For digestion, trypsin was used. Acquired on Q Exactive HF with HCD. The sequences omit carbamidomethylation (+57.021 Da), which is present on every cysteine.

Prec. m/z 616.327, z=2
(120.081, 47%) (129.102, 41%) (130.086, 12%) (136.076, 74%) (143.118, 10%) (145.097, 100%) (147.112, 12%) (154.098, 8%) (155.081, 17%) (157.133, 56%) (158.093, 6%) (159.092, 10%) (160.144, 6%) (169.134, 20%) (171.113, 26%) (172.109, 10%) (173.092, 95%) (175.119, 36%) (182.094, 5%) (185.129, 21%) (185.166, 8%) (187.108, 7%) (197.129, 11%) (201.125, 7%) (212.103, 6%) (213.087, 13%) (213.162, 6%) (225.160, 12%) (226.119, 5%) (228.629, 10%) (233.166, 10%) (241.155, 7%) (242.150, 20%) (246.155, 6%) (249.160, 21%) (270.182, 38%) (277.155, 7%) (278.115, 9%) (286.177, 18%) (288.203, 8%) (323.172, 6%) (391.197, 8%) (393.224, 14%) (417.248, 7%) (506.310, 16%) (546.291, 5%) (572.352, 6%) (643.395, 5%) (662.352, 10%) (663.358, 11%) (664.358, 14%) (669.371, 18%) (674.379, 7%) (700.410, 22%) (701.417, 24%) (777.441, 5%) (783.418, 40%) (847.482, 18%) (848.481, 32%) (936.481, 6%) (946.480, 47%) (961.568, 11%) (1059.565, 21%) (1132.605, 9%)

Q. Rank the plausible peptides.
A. TALYNYLFAR, probability 0.99

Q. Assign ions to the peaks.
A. 120.081 [imm(F)], 136.076 [imm(Y)], 145.097 [a2], 155.081 [b2-H2O], 157.133 [int(AL-CO)], 158.093 [y1-NH3], 173.092 [b2], 175.119 [y1], 185.129 [int(AL)], 246.155 [y2], 249.160 [int(LY-CO)], 277.155 [int(LY)], 278.115 [int(YN)], 286.177 [b3], 391.197 [int(LYN)], 393.224 [y3], 506.310 [y4], 669.371 [y5], 783.418 [y6], 946.480 [y7], 1059.565 [y8]

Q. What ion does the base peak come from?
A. The peak at m/z 145.097 belongs to a2, i.e. the first 2 residues (TA), charge 1+, minus CO.

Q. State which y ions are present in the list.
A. y1, y2, y3, y4, y5, y6, y7 and y8.